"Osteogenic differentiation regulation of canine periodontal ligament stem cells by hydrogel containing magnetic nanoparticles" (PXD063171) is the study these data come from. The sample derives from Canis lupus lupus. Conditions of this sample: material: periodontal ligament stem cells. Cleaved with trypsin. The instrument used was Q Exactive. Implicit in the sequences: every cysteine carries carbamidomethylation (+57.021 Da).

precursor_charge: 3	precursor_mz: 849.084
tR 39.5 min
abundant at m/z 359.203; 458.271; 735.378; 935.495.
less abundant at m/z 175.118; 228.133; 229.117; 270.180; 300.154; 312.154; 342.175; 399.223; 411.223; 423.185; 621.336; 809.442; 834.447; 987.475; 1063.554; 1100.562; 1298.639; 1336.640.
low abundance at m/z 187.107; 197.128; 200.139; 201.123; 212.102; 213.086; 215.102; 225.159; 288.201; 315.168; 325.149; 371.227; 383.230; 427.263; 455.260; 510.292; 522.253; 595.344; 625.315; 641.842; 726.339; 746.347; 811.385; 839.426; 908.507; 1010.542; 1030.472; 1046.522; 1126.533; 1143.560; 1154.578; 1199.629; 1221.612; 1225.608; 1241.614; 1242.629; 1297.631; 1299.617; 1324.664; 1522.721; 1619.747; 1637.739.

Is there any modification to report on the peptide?
Yes. On the peptide: deamidation on N11.

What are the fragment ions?
175.118	y1+
359.203	y3+
458.271	y4+
621.336	y5+
735.378	y6+
834.447	y7+
935.495	y8+
1063.554	y9+
1221.612	y11+
1336.640	y12+
1522.721	y14+
1637.739	y15+
270.180	b3+
399.223	b4+
595.344	b6+
809.442	b8+
908.507	b9+
342.175	y3-NH3+
1046.522	y9-NH3+
371.227	a4+
187.107	VD-CO internal
197.128	PV internal
201.123	TV internal
215.102	VD internal
229.117	VE internal
312.154	PVD internal
315.168	TVN internal
411.223	PVDV internal
510.292	PVDVV internal
625.315	PVDVVD internal

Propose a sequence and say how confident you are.
GLVEPVDVVDN[Deamidated]ADGTQTVNYVPSR
Chance of being right: 0.95

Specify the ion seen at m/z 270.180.
The peak at m/z 270.180 belongs to b3+, i.e. the first 3 residues (GLV), charge 1+.

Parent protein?
Filamin A (FLNA, A0A8C0TBZ3), residues 1492 to 1515; it is shared, with other genes numbering 3.

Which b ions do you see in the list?
b3, b4, b6, b8 and b9.

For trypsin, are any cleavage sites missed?
It has none.